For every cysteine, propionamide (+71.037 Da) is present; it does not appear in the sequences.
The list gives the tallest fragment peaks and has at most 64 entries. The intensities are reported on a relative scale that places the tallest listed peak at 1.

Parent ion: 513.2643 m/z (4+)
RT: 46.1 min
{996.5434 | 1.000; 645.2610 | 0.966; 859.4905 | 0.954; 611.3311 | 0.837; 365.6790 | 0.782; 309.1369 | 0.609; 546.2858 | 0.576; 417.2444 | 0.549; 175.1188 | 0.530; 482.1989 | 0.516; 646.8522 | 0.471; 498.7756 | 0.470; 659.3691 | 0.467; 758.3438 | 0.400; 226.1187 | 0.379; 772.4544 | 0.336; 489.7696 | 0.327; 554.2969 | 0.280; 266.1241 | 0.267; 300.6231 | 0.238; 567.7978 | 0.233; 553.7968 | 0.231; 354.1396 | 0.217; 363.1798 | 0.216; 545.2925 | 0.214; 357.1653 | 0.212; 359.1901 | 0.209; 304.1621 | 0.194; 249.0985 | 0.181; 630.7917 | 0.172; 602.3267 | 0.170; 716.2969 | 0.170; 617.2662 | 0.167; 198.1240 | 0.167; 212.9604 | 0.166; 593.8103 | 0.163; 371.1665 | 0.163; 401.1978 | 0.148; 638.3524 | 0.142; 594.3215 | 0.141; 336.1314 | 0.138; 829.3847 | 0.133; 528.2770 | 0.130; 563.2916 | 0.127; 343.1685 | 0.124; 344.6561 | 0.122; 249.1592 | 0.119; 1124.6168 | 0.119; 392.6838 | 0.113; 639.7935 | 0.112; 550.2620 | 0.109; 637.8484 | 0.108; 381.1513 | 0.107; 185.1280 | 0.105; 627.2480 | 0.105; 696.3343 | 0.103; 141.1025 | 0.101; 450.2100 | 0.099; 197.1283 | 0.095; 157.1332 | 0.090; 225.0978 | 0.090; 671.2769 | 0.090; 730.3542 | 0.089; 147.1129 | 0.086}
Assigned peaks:
| m/z | ion |
|---|---|
| 175.1188 | y1 +R |
| 304.1621 | y2 +E |
| 417.2444 | y3 +L |
| 546.2858 | y4 +E |
| 659.3691 | y5 +L |
| 772.4544 | y6 +L |
| 859.4905 | y7 +S |
| 996.5434 | y8 +H |
| 498.7756 | y8 2+ |
| 611.3311 | y10 2+ +PQ |
| 646.8522 | y11 2+ +A |
| 354.1396 | b3 +SEH |
| 482.1989 | b4 +Q |
| 645.2610 | b5 +Y |
| 758.3438 | b6 +L |
| 829.3847 | b7 +A |
| 639.7935 | b11 2+ |
| 696.3343 | b12 2+ +L |
| 528.2770 | y4-H2O |
| 489.7696 | y8-H2O 2+ |
| 553.7968 | y9-H2O 2+ |
| 554.2969 | y9-NH3 2+ |
| 602.3267 | y10-H2O 2+ |
| 637.8484 | y11-H2O 2+ |
| 336.1314 | b3-H2O |
| 627.2480 | b5-H2O |
| 371.1665 | b6-NH3 2+ |
| 630.7917 | b11-H2O 2+ |
| 617.2662 | a5 |
| 730.3542 | a6 |
| 157.1332 | int(LA-CO) |
| 185.1280 | int(LA) |
| 198.1240 | int(PQ-CO) |
| 225.0978 | int(HS) |
| 226.1187 | int(PQ) |
| 266.1241 | int(HQ) |
| 450.2100 | int(PQHS) |
| 563.2916 | int(PQHSL) |
| 638.3524 | y11-H2O 2+ 13C |
What it could be:
#1 SEHQYLAPQHSLLELER - 0.99
Modifications: none; Theoretical neutral mass: 2049.0280 Da; Intensity explained: 72%; Bond coverage: 13 of 16; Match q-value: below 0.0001; Source protein: NAD(+) diphosphatase (NUDT13, Q1RMI9); Location: 62-78; Neutral mass: 2049.028 Da; Order not shown by the fragments: S1-H3, P8-Q9

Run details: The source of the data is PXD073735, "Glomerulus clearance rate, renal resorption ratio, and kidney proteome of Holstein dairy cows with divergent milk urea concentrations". In terms of species, the sample is from Bos taurus. Sample details: strain: German Holstein; material: kidney cortex and medulla; medium: total mixed ration, 15% crude protein. Protease used: trypsin. Analysis was carried out on Q Exactive HF.